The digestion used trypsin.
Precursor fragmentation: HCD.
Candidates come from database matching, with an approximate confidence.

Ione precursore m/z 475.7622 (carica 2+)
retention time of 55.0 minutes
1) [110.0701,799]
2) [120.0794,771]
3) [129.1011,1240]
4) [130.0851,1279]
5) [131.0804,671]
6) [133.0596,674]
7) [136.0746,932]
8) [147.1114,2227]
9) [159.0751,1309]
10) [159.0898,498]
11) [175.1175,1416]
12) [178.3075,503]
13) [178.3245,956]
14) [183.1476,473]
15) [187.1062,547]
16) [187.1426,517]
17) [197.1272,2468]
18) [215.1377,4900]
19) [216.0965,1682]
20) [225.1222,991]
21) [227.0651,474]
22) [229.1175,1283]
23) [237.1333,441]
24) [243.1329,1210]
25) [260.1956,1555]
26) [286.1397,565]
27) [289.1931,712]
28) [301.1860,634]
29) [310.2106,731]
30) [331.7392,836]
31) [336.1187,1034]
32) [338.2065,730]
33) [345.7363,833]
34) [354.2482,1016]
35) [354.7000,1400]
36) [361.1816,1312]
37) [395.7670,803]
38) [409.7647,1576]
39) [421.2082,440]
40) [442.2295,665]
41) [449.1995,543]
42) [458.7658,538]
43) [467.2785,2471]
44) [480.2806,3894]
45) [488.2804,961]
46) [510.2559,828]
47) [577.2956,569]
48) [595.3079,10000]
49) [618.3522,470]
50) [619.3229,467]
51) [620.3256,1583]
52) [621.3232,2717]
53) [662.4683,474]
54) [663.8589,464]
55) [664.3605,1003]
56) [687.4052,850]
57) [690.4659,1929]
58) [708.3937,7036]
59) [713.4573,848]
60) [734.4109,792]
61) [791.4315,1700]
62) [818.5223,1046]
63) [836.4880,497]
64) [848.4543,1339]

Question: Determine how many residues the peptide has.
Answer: Its length is 8 residues.

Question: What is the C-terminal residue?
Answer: Residue: lysine (K).

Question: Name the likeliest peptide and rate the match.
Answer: ELIDGYLK [high]

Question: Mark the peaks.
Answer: 595.3079 is y5 | 708.3937 is y6 | 215.1377 is a2 | 480.2806 is y4 | 147.1114 is y1 | 260.1956 is y2 | 354.7000 is y6²⁺ | 229.1175 is int ID | 130.0851 is y1-NH3 | 129.1011 is y1-H2O | 243.1329 is b2 | 336.1187 is int DGY | 225.1222 is b2-H2O | 136.0746 is immonium Y | 510.2559 is b5-H2O | 338.2065 is b3-H2O | 577.2956 is y5-H2O | 286.1397 is int IDG | 449.1995 is int IDGY

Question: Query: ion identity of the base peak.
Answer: m/z 595.3079 is assigned as y5, that is, the last 5 residues (DGYLK), charge 1+.

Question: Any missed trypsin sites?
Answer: No.

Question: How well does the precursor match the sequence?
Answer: The calculated m/z comes out at 475.7633, for an error of -2.3 ppm.